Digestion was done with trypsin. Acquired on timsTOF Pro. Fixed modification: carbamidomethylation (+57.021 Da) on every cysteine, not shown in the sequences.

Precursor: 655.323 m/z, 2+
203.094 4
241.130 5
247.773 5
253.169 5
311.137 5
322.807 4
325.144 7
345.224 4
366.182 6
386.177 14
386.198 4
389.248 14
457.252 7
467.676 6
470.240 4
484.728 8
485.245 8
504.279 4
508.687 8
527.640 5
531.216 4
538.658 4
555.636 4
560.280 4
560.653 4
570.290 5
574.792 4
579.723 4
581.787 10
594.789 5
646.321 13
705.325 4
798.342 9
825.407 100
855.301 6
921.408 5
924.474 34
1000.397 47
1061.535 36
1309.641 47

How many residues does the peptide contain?
11 residues.

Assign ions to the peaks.
y3 +LTR = 389.248, y4 +D = 504.279, y7 +FSS = 825.407, y8 +V = 924.474, y9 +H = 1061.535, y10(2+) +T = 581.787, b3 +FTH = 386.177, b4 +V = 485.245, b8 = 921.408, a4 = 457.252, p-H2O(2+) = 646.321, p = 1309.641

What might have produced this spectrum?
FTHVFSSDLTR
Match probability: 99%
Competing matches: nothing close

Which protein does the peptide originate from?
Fructose-2,6-bisphosphatase TIGAR (TIGAR, Q1JQA7), residues 51 to 61.